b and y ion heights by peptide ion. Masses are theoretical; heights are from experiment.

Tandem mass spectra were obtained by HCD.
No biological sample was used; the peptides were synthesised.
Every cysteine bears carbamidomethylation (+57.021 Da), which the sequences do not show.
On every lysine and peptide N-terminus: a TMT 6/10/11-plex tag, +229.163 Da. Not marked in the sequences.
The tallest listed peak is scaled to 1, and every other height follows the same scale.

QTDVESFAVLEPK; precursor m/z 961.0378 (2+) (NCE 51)
<peaks>
358.2288=0.410 [b_1]
376.2757=0.240 [y_1]
459.2765=0.140 [b_2]
473.3285=0.330 [y_2]
574.3034=1.000 [b_3]
673.3718=0.170 [b_4]
802.4144=0.220 [b_5]
889.4465=0.140 [b_6]
1036.5149=0.030 [b_7]
1107.5520=0.010 [b_8]
</peaks>

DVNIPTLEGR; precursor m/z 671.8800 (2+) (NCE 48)
<peaks>
175.1190=0.290 [y_1]
232.1404=0.520 [y_2]
345.1971=0.770 [b_1]
361.1830=0.050 [y_3]
444.2656=0.320 [b_2]
474.2671=0.050 [y_4]
558.3085=1.000 [b_3]
575.3148=0.030 [y_5]
671.3926=0.240 [b_4]
672.3675=0.200 [y_6]
768.4453=0.030 [b_5]
785.4516=0.030 [y_7]
869.4930=0.030 [b_6]
899.4945=0.020 [y_8]
998.5629=0.100 [y_9]
</peaks>

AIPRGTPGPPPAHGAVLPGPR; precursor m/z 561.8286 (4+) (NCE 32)
<peaks>
175.1190=0.010 [y_1]
213.6266=0.020 [y_4 2+]
329.1932=0.010 [y_3]
334.2263=0.030 [b_4 2+]
413.2608=0.030 [b_6 2+]
414.2914=0.020 [b_2]
426.2459=0.290 [y_4]
452.2616=0.360 [y_9 2+]
473.9334=0.010 [y_15 3+]
490.2979=0.500 [b_8 2+]
493.6192=0.240 [b_13 3+]
512.6263=0.480 [b_14 3+]
536.3065=0.470 [y_11 2+]
538.8243=0.070 [b_9 2+]
539.3300=0.170 [y_5]
569.3282=0.290 [b_16 3+]
584.8329=0.030 [y_12 2+]
587.3507=0.090 [b_10 2+]
607.0228=0.070 [b_17 3+]
633.3593=0.030 [y_13 2+]
635.8771=0.050 [b_11 2+]
638.3984=0.140 [y_6]
661.8701=0.010 [y_14 2+]
671.3956=1.000 [b_12 2+]
709.4355=0.120 [y_7]
739.9251=0.010 [b_13 2+]
766.4570=0.440 [y_8]
903.5159=0.030 [y_9]
974.5530=0.020 [y_10]
1071.6058=0.020 [y_11]
</peaks>

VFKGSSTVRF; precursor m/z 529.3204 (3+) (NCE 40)
<peaks>
166.0863=0.222 [y_1]
322.1874=0.111 [y_2]
329.2386=0.556 [b_1]
417.2861=0.167 [b_3 2+]
421.2558=0.056 [y_3]
445.7968=0.167 [b_4 2+]
476.3070=0.167 [b_2]
489.3128=0.333 [b_5 2+]
522.3035=0.056 [y_4]
532.8289=0.667 [b_6 2+]
555.8271=0.500 [y_8 2+]
583.3527=1.000 [b_7 2+]
629.3613=0.444 [y_9 2+]
632.8869=0.389 [b_8 2+]
696.3675=0.056 [y_6]
753.3890=0.167 [y_7]
</peaks>

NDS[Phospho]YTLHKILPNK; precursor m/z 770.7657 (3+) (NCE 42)
<peaks>
294.1894=0.020 [y_3 2+]
344.2131=0.150 [b_1]
376.2757=0.490 [y_1]
459.2401=0.400 [b_2]
490.3187=0.140 [y_2]
585.9023=0.130 [y_6 2+]
587.3714=1.000 [y_3]
654.4318=0.090 [y_7 2+]
700.4555=0.220 [y_4]
710.9739=0.020 [y_8 2+]
749.3788=0.040 [b_8 2+]
813.5396=0.100 [y_5]
</peaks>

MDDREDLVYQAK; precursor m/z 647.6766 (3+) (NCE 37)
<peaks>
288.1894=0.010 [y_3 2+]
361.2107=0.050 [b_1]
374.1865=0.080 [b_4 2+]
376.2757=0.310 [y_1]
438.7078=0.060 [b_5 2+]
447.3128=0.390 [y_2]
476.2376=0.360 [b_2]
496.2213=1.000 [b_6 2+]
552.7633=0.190 [b_7 2+]
575.3714=0.270 [y_3]
591.2646=0.180 [b_3]
602.2975=0.160 [b_8 2+]
675.8826=0.200 [y_9 2+]
683.8292=0.120 [b_9 2+]
733.3961=0.360 [y_10 2+]
738.4348=0.440 [y_4]
747.8585=0.170 [b_10 2+]
783.3770=0.060 [b_11 2+]
790.9095=0.040 [y_11 2+]
837.5032=0.120 [y_5]
950.5872=0.250 [y_6]
991.4352=0.110 [b_6]
1104.5193=0.040 [b_7]
1194.6567=0.040 [y_8]
1203.5876=0.060 [b_8]
1366.6510=0.030 [b_9]
1494.7096=0.020 [b_10]
</peaks>

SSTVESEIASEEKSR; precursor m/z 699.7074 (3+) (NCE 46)
<peaks>
175.1190=0.760 [y_1]
262.1510=0.200 [y_2]
310.2081=0.060 [y_3 2+]
317.2022=0.330 [b_1]
374.7294=0.060 [y_4 2+]
404.2343=0.350 [b_2]
439.2507=0.090 [y_5 2+]
482.7667=0.040 [y_6 2+]
505.2820=1.000 [b_3]
518.2852=0.040 [y_7 2+]
574.8273=0.040 [y_8 2+]
604.3503=0.770 [b_4]
619.4089=0.110 [y_3]
682.8646=0.030 [y_10 2+]
733.3929=0.740 [b_5]
747.3859=0.030 [y_11 2+]
748.4515=0.110 [y_4]
820.4250=0.390 [b_6]
877.4941=0.050 [y_5]
949.4676=0.430 [b_7]
962.0016=0.020 [b_14 2+]
964.5261=0.170 [y_6]
1035.5632=0.270 [y_7]
1062.5516=0.050 [b_8]
1133.5887=0.020 [b_9]
1148.6472=0.100 [y_8]
1277.6898=0.040 [y_9]
1364.7219=0.090 [y_10]
1493.7645=0.070 [y_11]
</peaks>

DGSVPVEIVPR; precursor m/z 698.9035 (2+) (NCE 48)
<peaks>
175.1190=0.370 [y_1]
272.1717=0.600 [y_2]
345.1971=1.000 [b_1]
371.2401=0.100 [y_3]
402.2186=0.090 [b_2]
484.3242=0.280 [y_4]
489.2506=0.440 [b_3]
588.3190=0.910 [b_4]
613.3668=0.040 [y_5]
685.3718=0.060 [b_5]
784.4402=0.190 [b_6]
809.4880=0.110 [y_7]
908.5564=0.030 [y_8]
913.4828=0.230 [b_7]
995.5884=0.010 [y_9]
1026.5669=0.010 [b_8]
1052.6099=0.270 [y_10]
</peaks>

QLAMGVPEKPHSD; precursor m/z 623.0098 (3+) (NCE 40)
<peaks>
221.0768=0.020 [y_2]
358.1357=0.160 [y_3]
358.2288=0.410 [b_1]
406.7268=0.010 [y_5 2+]
455.1885=0.170 [y_4]
471.3128=0.470 [b_2]
519.7745=0.070 [y_7 2+]
542.3500=0.810 [b_3]
673.3904=0.380 [b_4]
706.9204=0.100 [b_9 2+]
730.4119=1.000 [b_5]
812.4464=0.060 [y_5]
829.4803=0.210 [b_6]
941.4890=0.030 [y_6]
1038.5417=0.170 [y_7]
1055.5757=0.030 [b_8]
</peaks>

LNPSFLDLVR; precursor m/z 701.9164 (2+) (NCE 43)
<peaks>
175.1190=0.820 [y_1]
274.1874=0.110 [y_2]
343.2543=0.540 [b_1]
387.2714=1.000 [y_3]
457.2972=0.660 [b_2]
502.2984=0.100 [y_4]
554.3500=0.030 [b_3]
615.3824=0.070 [y_5]
641.3820=0.240 [b_4]
762.4509=0.050 [y_6]
788.4504=0.250 [b_5]
849.4828=0.060 [y_7]
901.5345=0.050 [b_6]
946.5356=0.380 [y_8]
1016.5614=0.460 [b_7]
1060.5786=0.200 [y_9]
1129.6455=0.030 [b_8]
</peaks>